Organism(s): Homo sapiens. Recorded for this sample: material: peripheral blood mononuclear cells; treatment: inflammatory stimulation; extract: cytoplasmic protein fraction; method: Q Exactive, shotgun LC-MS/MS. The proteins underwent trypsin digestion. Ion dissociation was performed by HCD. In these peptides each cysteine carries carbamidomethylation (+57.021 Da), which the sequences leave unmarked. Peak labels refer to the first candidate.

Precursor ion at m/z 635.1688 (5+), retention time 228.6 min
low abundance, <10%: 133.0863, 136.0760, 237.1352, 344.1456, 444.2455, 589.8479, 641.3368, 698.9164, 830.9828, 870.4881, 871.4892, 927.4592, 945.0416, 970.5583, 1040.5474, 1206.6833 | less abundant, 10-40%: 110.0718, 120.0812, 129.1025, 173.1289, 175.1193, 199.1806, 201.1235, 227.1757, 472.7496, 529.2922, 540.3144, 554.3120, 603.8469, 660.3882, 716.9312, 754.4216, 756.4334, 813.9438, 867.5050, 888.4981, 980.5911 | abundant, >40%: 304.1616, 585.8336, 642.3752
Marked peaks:
m/z 110.07: immonium H
m/z 173.13: a2
m/z 175.12: y1
m/z 199.18: int LL-CO
m/z 201.12: b2
m/z 227.18: int LL
m/z 237.14: int VH
m/z 304.16: y2
m/z 344.15: int LDD
m/z 444.25: b4
m/z 472.75: y7²⁺
m/z 529.29: y8²⁺
m/z 554.31: b10²⁺
m/z 585.83: y9²⁺
m/z 603.85: b11²⁺
m/z 642.38: y10²⁺
m/z 660.39: b12²⁺
m/z 698.92: y11²⁺
m/z 716.93: b13²⁺
m/z 756.43: y12²⁺
m/z 813.94: y13²⁺
m/z 830.98: b15²⁺
m/z 867.51: y22³⁺
m/z 870.49: y14²⁺
m/z 871.49: b8
m/z 888.50: b16²⁺
m/z 927.46: y7-NH3
m/z 945.04: b17²⁺
m/z 970.56: b9
m/z 1040.55: y8-NH3
m/z 1206.68: b11
Candidate sequences:
1. VTKDKAVEVHVLLLDDLLLLLQRQDER 0.99
Theoretical neutral mass: 3170.8027 Da | Mass error: +1.5 ppm | Intensity explained: 83% | Cleavages seen: 18 of 26 | Organism: Homo sapiens | Precursor neutral mass: 3170.808 Da | Order not fixed by the main ion series: V1-T2, K3-D4, A6-E8, L21-D25